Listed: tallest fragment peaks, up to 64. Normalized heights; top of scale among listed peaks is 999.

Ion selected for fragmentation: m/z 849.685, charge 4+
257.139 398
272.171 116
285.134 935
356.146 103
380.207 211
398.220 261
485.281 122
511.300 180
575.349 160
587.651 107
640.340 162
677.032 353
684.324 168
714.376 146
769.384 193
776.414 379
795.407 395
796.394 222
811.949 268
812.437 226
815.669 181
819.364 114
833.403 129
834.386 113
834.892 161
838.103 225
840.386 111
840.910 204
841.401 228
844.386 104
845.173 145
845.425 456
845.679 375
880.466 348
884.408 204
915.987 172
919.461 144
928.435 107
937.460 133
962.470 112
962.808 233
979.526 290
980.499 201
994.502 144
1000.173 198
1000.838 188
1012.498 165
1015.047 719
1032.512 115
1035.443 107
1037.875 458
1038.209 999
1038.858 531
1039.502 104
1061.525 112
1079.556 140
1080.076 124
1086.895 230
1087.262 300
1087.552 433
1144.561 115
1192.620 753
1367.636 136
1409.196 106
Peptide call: HFLLEEDKPEEPTAHAFVSTLTRGDLSSIR
ID confidence: 0.99
Alternative assignments: none close
PTMs: none | Elemental formula: C150H235N41O49 | Calculated monoisotopic mass: 3394.7157 Da | Bond coverage: 15 of 29 | Source protein: Fatty acid synthase (FASN, P49327) | Position in protein: 1516-1545 | Protein's organism: Homo sapiens | Precursor neutral mass: 3394.711 Da | Order not fixed by the main ion series: P9-E10, P12-T13, F17-D25, L26-R30
Fragment matches: 257.139: a2, 285.134: b2, 356.146: PEE internal, 380.207: b3-18, 398.220: b3, 511.300: b4, 575.349: y5, 640.340: b5, 677.032: y19^3+, 684.324: b11^2+, 769.384: b6, 776.414: y14^2+, 795.407: y22^3+, 811.949: y15^2+, 838.103: y23^3+, 845.173: precursor-18^4+, 845.425: precursor-17^4+, 845.679: precursor-17^4+ M+1, 880.466: y16^2+, 884.408: b7, 915.987: y17^2+, 919.461: y25^3+, 962.470: y26^3+, 962.808: y26^3+ M+1, 994.502: b8-18, 1000.173: y27^3+, 1012.498: b8, 1015.047: y19^2+, 1037.875: y28^3+, 1038.209: y28^3+ M+1, 1079.556: y20^2+, 1086.895: y29^3+, 1192.620: y22^2+, 1367.636: b11

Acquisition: Derived from Homo sapiens. Experimental condition: strain: HEK293; material: cell lysate; extract: GFP-Trap affinity pull-down. Proteins were subjected to digestion with trypsin. Peptides were fragmented with HCD and the spectra were recorded on Q Exactive HF-X.